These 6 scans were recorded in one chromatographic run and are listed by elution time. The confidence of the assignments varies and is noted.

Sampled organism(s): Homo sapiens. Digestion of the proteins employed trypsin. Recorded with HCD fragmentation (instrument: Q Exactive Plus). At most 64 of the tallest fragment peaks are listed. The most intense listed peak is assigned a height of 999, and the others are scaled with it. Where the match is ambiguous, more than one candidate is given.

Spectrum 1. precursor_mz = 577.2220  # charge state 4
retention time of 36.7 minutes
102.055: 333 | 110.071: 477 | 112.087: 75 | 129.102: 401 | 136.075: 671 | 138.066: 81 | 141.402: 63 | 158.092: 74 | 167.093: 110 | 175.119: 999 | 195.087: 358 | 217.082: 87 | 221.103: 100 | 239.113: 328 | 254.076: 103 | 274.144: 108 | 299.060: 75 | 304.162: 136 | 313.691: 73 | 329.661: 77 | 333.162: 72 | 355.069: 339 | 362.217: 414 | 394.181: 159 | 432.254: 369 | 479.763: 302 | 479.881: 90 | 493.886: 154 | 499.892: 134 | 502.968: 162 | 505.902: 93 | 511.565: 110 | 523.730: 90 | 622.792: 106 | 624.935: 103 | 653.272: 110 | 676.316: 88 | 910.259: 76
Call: THELRQGDDS(ph)S(ph)DEEDKER (0.75) or T(ph)HELRQGDDS(ph)SDEEDKER (0.05) or T(ph)HELRQGDDSS(ph)DEEDKER (0.05)
The fragments leave the site open.
Matched peaks, assuming the first: imm. E at 102.055 | imm. H at 110.071 | imm. R-NH3 at 112.087 | y1-NH3 at 158.092 | y1 at 175.119 | b2-H2O at 221.103 | b2 at 239.113 | y4++ at 274.144 | y2 at 304.162 | y5-H2O++ at 329.661 | y6-H2O++ at 394.181 | y3 at 432.254 | y5 at 676.316

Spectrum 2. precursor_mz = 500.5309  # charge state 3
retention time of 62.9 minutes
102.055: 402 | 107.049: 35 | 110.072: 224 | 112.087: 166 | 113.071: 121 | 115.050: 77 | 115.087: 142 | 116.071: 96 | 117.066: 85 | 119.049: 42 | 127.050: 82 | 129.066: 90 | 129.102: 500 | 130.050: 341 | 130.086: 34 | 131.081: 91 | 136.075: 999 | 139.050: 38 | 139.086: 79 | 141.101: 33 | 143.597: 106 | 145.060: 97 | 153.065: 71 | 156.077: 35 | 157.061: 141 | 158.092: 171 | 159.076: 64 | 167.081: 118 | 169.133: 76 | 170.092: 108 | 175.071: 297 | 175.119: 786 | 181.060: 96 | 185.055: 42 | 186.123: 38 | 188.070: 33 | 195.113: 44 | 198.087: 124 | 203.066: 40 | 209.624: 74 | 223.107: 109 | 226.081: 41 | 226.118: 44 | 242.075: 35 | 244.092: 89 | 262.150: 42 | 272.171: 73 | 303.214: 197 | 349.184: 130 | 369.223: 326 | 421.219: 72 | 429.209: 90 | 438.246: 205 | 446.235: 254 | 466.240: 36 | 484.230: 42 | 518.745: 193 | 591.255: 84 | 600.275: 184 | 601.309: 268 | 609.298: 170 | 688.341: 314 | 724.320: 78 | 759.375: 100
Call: DSYS(ph)SRDYPSSR (0.95)
Residues whose order the peaks leave open: D1-S2, Y3-S4, S5-R6
Matched peaks: imm. R-NH3 at 112.087 | imm. Y at 136.075 | y1-NH3 at 158.092 | a2 at 175.071 | y1 at 175.119 | b2-H2O at 185.055 | b2 at 203.066 | y2 at 262.150 | y3 at 349.184 | y4-NH3 at 429.209 | y4 at 446.235 | y8++ at 484.230 | y9-H3PO4++ at 518.745 | y10-H3PO4++ at 600.275 | y5 at 609.298 | y6 at 724.320

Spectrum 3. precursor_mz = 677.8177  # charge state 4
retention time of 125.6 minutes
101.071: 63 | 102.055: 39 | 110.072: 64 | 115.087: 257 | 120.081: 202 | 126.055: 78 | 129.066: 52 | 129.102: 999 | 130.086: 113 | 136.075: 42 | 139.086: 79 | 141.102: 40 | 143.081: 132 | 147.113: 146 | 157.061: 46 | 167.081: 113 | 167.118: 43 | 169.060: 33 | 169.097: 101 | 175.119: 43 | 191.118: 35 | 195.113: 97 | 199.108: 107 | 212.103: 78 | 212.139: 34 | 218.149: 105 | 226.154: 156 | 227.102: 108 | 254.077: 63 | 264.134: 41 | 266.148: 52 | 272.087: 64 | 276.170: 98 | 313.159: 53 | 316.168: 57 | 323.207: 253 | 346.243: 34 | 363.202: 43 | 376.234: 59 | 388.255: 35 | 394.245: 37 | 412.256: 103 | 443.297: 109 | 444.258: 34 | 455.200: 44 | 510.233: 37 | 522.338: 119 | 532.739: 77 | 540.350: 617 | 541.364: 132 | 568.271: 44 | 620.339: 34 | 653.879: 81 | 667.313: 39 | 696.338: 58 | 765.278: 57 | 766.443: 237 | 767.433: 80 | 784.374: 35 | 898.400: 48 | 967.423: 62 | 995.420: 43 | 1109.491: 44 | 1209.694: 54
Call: AAS(ph)SDQLRDNS(ph)PPPAFKPEPPKAK (0.60) or AASS(ph)DQLRDNS(ph)PPPAFKPEPPKAK (0.25) or AAS(ph)S(ph)DQLRDNSPPPAFKPEPPKAK (0.05)
The fragments leave the site open.
Matched peaks, assuming the first: imm. Q at 101.071 | imm. E at 102.055 | a2 at 115.087 | imm. F at 120.081 | y1-H2O at 129.102 | y1-NH3 at 130.086 | b2 at 143.081 | y1 at 147.113 | b3-H3PO4 at 212.103 | y2 at 218.149 | int(PPA) at 266.148 | int(PAF) at 316.168 | int(PPK) at 323.207 | y3 at 346.243 | int(PPPA) at 363.202 | int(PPKA) at 394.245 | y4 at 443.297 | int(PAFK) at 444.258 | b8++ at 455.200 | y5 at 540.350 | int(PEPPKA) at 620.339 | y12++ at 653.879 | y7 at 766.443 | y11 at 1209.694

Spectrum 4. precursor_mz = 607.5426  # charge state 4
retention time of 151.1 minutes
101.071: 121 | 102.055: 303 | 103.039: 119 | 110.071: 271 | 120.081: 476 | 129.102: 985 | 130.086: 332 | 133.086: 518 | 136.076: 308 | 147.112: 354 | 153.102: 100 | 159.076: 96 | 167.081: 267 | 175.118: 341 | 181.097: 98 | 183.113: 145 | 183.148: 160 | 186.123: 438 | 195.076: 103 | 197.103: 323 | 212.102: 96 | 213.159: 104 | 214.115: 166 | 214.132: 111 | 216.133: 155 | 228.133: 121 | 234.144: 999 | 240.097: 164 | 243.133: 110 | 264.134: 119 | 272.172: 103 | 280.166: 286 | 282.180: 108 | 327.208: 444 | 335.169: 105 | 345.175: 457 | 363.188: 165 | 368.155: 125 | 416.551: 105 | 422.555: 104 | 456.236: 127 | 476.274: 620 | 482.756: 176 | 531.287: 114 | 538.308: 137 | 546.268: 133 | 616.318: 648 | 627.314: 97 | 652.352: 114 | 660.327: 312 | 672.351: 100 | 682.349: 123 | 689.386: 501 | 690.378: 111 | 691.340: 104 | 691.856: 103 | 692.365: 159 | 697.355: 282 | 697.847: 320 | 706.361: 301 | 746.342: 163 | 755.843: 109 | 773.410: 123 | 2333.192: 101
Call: GRLPNNS(ph)SRPST(ph)PTINVLESK (0.30) or GRLPNNSS(ph)RPST(ph)PTINVLESK (0.30) or GRLPNNS(ph)SRPS(ph)TPTINVLESK (0.15) or GRLPNNSS(ph)RPS(ph)TPTINVLESK (0.15)
The fragments leave the site open.
Matched peaks, assuming the first: imm. E at 102.055 | y1-H2O at 129.102 | y1-NH3 at 130.086 | y1 at 147.112 | b2-NH3 at 197.103 | b2 at 214.132 | y2-H2O at 216.133 | y2 at 234.144 | b3 at 327.208 | y3-H2O at 345.175 | y3 at 363.188 | y4 at 476.274 | b9-H3PO4++ at 482.756 | b10-H3PO4++ at 531.287 | b5 at 538.308 | b6 at 652.352 | y6-NH3 at 672.351 | y6 at 689.386

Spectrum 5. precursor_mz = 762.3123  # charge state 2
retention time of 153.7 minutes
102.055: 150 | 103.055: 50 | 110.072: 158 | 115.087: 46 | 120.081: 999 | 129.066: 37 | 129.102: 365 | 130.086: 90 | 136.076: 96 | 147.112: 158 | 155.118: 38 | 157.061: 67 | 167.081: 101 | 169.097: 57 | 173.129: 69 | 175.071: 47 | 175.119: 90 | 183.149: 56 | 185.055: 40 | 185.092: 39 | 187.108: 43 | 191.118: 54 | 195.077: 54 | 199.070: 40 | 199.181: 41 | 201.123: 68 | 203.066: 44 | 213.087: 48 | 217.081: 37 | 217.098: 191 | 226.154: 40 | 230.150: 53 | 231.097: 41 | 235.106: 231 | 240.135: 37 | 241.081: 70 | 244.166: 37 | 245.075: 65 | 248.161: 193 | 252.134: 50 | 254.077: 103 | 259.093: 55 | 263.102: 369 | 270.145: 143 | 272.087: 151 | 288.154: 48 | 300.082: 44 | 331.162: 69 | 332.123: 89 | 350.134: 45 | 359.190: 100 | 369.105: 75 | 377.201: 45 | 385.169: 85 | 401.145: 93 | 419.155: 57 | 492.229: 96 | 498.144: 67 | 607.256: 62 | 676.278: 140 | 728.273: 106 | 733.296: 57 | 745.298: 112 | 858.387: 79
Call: FDSSLLSS(ph)DDETK (0.70) or FDSSLLS(ph)SDDETK (0.20) or FDSS(ph)LLSSDDETK (0.10)
The fragments leave the site open.
Matched peaks, assuming the first: imm. E at 102.055 | imm. F at 120.081 | y1-H2O at 129.102 | y1-NH3 at 130.086 | y1 at 147.112 | int(SS-H2O) at 157.061 | int(SL-CO) at 173.129 | int(SS) at 175.071 | int(DS-H2O) at 185.055 | int(SL) at 201.123 | int(DS) at 203.066 | int(ET-H2O) at 213.087 | int(DE-CO) at 217.081 | y2-H2O at 230.150 | int(ET) at 231.097 | a2 at 235.106 | int(DE) at 245.075 | y2 at 248.161 | b2 at 263.102 | int(SSL-H2O) at 270.145 | int(SSL) at 288.154 | b3-H2O at 332.123 | b3 at 350.134 | y3-H2O at 359.190 | y3 at 377.201 | b4-H2O at 419.155 | y4 at 492.229 | y5 at 607.256 | y6-H3PO4 at 676.278

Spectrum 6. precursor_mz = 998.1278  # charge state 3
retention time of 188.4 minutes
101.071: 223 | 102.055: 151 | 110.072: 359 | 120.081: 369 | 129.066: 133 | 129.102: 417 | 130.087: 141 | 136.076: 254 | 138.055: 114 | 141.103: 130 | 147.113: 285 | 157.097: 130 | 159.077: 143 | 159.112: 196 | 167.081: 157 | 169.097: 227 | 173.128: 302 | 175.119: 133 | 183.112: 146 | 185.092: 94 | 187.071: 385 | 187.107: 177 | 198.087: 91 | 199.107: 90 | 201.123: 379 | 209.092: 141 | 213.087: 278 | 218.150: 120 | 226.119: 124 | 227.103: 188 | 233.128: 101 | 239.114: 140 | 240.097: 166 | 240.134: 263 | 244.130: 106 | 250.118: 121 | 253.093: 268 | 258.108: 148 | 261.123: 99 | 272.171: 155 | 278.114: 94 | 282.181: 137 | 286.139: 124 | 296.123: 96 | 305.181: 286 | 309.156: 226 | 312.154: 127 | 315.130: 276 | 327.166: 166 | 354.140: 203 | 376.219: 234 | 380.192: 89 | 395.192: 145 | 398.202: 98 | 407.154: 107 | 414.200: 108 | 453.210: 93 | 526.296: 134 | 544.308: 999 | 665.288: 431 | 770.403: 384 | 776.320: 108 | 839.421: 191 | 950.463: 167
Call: LSVGEQPDVTHDPYEFLQS(ph)PEPAASAK (0.90)
Residues whose order the peaks leave open: L1-S2, V3-S19, P20-E21, P22-A23
Matched peaks: imm. Q at 101.071 | imm. E at 102.055 | imm. H at 110.072 | imm. F at 120.081 | y1-H2O at 129.102 | y1-NH3 at 130.087 | imm. Y at 136.076 | y1 at 147.113 | a2 at 173.128 | b2-H2O at 183.112 | b2 at 201.123 | y2 at 218.150 | int(SVG-H2O) at 226.119 | int(PAA) at 240.134 | int(SVG) at 244.130 | b3-H2O at 282.181 | int(VGE) at 286.139 | y3 at 305.181 | int(PDV) at 312.154 | int(GEQ) at 315.130 | int(PAAS) at 327.166 | int(THD) at 354.140 | y4 at 376.219 | int(PEPA) at 395.192 | int(PAASA) at 398.202 | int(VGEQ) at 414.200 | int(DVTH) at 453.210 | y6-H2O at 526.296 | y6 at 544.308 | int(PDVTHD) at 665.288 | y8 at 770.403 | y9-H3PO4 at 839.421